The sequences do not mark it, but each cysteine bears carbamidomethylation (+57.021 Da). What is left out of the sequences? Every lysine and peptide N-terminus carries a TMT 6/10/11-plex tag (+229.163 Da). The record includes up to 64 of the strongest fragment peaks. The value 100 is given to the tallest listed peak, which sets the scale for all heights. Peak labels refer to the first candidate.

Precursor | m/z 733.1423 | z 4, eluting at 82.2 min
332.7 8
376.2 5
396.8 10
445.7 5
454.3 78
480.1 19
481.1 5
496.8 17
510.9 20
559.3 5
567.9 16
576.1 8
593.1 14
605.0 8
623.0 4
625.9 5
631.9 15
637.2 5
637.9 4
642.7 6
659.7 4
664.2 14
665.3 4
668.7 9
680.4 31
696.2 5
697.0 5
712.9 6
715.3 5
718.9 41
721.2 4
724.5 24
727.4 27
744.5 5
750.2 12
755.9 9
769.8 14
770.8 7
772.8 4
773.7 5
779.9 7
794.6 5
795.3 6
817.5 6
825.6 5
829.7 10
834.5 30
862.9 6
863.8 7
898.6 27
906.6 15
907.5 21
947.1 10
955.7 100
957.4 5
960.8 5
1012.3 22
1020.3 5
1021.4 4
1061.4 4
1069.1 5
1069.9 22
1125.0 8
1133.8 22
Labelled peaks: 712.9 (y12^2); 769.8 (y13^2); 834.5 (y14^2); 898.6 (y15^2); 955.7 (y16^2); 1012.3 (y17^2); 1069.9 (y18^2); 1133.8 (y19^2); 755.9 (y19^3); 480.1 (b2); 593.1 (b3); 664.2 (b4); 332.7 (b4^2); 396.8 (b5^2); 907.5 (b6); 454.3 (b6^2); 510.9 (b7^2); 567.9 (b8^2); 631.9 (b9^2); 481.1 (b2 isotope); 665.3 (b4 isotope)
Candidates, best first:
* LHIAQDINQENLQLFLGSYN(deam)GRR	0.90
Molecular formula: C126[13C]4H206N37[15N]O39 | Calculated mass: 2928.5409 Da | Precursor mass error: -0.3 ppm | Protein: Protein NDRG3 (Ndrg3, Q9QYF9) | Protein's organism: Mus musculus | Precursor neutral mass: 2928.540 Da

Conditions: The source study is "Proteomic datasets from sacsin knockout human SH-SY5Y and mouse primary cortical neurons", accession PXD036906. Organism: Mus musculus. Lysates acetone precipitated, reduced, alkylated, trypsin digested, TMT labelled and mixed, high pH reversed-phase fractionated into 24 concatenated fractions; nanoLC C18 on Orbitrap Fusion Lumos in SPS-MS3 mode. Enzyme used for proteolysis: trypsin. Frag. method: CID. Expect fragment mass errors of up to 0.5 m/z.